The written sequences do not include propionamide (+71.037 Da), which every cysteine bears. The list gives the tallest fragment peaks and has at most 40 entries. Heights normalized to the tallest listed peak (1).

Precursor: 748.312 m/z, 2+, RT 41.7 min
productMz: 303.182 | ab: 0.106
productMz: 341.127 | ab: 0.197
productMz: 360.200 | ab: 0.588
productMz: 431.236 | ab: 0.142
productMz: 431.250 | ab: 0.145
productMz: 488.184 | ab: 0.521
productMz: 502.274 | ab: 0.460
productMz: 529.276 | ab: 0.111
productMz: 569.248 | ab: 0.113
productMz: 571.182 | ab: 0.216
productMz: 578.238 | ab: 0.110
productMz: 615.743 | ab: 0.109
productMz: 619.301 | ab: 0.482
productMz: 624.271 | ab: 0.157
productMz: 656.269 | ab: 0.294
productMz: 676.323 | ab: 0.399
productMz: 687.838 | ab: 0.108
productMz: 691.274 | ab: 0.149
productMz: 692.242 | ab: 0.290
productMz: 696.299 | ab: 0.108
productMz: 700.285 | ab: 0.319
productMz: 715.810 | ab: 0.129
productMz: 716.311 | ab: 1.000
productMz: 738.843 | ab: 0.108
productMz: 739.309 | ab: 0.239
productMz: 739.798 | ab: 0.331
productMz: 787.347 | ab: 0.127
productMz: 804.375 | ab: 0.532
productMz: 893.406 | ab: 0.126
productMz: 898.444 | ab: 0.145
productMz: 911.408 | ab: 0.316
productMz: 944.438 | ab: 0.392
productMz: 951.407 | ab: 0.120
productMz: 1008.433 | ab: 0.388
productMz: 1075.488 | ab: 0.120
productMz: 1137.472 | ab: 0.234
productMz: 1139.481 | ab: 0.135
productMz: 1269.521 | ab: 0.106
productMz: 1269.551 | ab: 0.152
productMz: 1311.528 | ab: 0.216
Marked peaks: 303.182: y2, 341.127: b3-H2O, 360.200: y3, 431.236: y4, 488.184: b4, 502.274: y5, 569.248: y10^2, 624.271: y11-CH4SO^2, 656.269: y11^2, 676.323: y6, 691.274: y12-NH3^2, 692.242: b6, 716.311: precursor-CH4SO^2, 739.309: precursor-H2O^2, 739.798: precursor-NH3^2, 787.347: y7-NH3, 804.375: y7, 944.438: y9-CH4SO, 951.407: y8, 1008.433: y9, 1137.472: y10, 1311.528: y11
What it could be: {"PSCEGM[+15.9949]QCAAGQR": 0.99}
Mods: oxidation on M6; Elemental formula: C56H94N20O22S3; Calculated mass: 1494.6014 Da; Explained intensity: 70%; Backbone bonds with an ion: 10 of 12; Source protein: IgGFc-binding protein (FCGBP, Q9Y6R7); Position in protein: 442-454; Organism: Homo sapiens; Precursor neutral mass: 1494.609 Da; Cleavage: one end was not made by the enzyme

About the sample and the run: Sample: Homo sapiens. Conditions of this sample: material: cerebral cortex; clinical group: Alzheimer disease; extract: sarkosyl-insoluble fraction. The digestion used trypsin. What were the spectra measured on? timsTOF Pro.